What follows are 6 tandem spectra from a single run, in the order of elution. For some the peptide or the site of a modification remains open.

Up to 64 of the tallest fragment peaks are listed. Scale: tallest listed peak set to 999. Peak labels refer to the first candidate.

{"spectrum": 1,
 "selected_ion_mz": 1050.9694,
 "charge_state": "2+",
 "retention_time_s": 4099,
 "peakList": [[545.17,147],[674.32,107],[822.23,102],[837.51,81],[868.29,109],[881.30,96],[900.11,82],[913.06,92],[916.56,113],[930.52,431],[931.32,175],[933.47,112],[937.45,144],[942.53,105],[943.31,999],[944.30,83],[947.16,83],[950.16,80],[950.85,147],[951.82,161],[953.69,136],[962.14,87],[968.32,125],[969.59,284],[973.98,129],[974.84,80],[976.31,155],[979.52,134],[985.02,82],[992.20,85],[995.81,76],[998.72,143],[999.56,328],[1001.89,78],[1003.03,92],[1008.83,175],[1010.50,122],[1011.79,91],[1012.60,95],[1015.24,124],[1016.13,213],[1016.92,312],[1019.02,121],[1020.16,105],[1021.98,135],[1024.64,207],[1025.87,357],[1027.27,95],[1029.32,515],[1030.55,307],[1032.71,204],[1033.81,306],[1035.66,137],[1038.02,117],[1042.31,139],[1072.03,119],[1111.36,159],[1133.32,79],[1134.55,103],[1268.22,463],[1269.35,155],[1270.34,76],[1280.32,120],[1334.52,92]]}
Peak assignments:
545.17  y(5)
674.32  y(6) +E
968.32  y(8) +FF
930.52  y(17)(2+)
1133.32  b(11)
1042.31  precursor-H2O(2+)
Best candidate: (cam)-LATGSDDNC(cam)AAFFEGPPFK, probability 35%

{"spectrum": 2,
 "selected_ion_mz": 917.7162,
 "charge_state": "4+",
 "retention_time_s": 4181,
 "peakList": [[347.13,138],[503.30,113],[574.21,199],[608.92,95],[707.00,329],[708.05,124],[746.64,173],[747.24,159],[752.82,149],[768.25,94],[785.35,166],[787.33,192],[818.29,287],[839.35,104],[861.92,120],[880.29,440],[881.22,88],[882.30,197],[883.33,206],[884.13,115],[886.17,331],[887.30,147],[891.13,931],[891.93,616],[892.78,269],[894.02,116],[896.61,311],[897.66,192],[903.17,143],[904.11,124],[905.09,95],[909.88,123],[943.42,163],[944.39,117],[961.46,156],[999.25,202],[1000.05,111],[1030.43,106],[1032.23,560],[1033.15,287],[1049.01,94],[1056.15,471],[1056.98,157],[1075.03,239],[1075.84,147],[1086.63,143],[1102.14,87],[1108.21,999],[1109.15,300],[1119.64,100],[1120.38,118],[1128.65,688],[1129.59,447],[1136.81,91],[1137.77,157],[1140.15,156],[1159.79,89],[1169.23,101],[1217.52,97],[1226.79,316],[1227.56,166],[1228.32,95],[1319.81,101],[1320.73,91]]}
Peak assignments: nothing assigned
Best candidate: no peptide assigned

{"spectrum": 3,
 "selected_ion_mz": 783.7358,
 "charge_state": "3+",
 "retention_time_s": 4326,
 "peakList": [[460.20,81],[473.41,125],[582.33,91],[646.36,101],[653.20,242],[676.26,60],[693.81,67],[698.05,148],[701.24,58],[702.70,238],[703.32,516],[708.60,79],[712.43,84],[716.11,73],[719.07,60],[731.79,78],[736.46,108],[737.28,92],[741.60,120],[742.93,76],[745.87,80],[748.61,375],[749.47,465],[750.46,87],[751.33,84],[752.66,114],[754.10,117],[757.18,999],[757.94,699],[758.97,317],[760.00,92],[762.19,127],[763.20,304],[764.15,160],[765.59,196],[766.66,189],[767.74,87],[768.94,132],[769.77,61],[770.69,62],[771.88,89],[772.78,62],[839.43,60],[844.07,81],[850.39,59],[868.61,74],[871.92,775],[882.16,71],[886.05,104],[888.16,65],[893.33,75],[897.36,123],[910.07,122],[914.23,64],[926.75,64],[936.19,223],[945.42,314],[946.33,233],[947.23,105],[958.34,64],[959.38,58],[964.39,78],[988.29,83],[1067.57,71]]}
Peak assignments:
460.20  y(4)
945.42  y(8)
473.41  y(8)(2+)
936.19  y(17)(2+)
582.33  b(12)(2+)
646.36  b(13)(2+) +Q
703.32  b(14)(2+) +L
946.33  y(8)+i
Best candidate: (cam)-HGGAVGIDGQDVQLPFLQGDLR, probability 35%

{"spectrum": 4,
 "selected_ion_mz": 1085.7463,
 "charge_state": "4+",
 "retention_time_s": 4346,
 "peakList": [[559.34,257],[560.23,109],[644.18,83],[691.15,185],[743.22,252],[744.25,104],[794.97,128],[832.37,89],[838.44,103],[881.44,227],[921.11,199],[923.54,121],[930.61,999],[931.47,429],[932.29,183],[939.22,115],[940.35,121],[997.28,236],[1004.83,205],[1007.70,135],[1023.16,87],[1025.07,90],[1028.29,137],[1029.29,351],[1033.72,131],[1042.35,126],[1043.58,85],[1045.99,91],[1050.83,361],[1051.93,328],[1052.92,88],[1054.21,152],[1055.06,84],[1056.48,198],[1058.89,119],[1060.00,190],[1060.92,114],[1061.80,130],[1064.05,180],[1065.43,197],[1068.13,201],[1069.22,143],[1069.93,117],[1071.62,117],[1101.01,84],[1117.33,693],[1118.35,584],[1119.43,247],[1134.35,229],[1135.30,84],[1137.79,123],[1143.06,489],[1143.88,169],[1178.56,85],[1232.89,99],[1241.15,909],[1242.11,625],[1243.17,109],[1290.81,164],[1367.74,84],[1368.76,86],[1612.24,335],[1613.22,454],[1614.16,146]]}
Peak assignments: nothing assigned
Best candidate: none found

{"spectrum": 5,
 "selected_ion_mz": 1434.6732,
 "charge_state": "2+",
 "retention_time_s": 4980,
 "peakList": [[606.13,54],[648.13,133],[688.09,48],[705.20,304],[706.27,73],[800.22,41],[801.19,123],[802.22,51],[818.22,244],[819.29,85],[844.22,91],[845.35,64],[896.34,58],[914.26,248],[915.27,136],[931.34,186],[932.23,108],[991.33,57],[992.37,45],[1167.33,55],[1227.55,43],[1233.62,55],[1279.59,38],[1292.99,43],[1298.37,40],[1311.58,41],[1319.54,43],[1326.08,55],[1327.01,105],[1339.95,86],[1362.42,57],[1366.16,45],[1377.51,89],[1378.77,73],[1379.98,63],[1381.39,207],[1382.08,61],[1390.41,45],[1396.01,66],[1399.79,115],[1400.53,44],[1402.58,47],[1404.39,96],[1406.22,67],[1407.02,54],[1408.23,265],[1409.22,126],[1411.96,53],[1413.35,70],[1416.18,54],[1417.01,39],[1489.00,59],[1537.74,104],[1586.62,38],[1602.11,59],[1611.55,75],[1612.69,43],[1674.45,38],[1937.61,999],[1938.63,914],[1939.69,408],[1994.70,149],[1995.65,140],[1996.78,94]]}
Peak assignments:
648.13  y(5)
844.22  y(7) +PV
991.33  y(8) +F
1381.39  y(11) +FNE
1937.61  y(17)
1362.42  y(24)(2+)
606.13  b(5)
705.20  b(6) +V
818.22  b(7) +L
931.34  b(8) +I
688.09  b(6)-NH3
800.22  b(7)-H2O
801.19  b(7)-NH3
914.26  b(8)-NH3
1298.37  b(12)-NH3
706.27  b(6)+i
802.22  b(7)-NH3+i
819.29  b(7)+i
915.27  b(8)-NH3+i
932.23  b(8)+i
992.37  y(8)+i
1938.63  y(17)+i
Best candidate: (cam)-SSEMNVLIPTEGGDFNEFPVPEQFK, probability 35%

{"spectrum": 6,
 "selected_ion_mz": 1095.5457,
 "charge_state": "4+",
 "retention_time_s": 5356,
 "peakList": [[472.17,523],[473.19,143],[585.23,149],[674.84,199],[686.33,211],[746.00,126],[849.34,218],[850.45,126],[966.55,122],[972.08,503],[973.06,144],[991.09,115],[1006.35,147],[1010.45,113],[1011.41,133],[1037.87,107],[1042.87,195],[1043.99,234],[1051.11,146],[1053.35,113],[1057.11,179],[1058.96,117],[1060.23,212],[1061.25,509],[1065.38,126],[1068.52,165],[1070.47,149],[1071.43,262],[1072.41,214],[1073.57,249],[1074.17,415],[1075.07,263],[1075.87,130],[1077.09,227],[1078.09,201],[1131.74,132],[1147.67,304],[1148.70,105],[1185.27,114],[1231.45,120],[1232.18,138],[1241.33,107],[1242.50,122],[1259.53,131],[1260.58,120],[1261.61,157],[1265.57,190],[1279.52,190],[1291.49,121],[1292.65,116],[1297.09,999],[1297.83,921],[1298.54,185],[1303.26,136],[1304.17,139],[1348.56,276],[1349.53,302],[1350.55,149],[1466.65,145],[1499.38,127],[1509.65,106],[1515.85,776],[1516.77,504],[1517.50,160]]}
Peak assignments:
472.17  y(4)
585.23  y(5) +L
686.33  y(6) +T
849.34  y(7) +Y
1348.56  y(11)
674.84  y(11)(2+)
1147.67  y(19)(2+)
1261.61  y(21)(2+) +DL
1071.43  b(10)
1042.87  b(20)(2+)
1466.65  b(27)(2+)
1515.85  b(28)(2+) +V
473.19  y(4)+i
850.45  y(7)+i
1072.41  b(10)+i
Best candidate: TQSNLPTSLEGLSNLSDVDLSC(cam)NDLTRVPEC(cam)LYTLPSLR with an M+1 precursor, probability 85%

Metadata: Enzyme used for proteolysis: trypsin. Fragment ions were generated by CID. The fragment scans are low resolution (about ±0.5 m/z).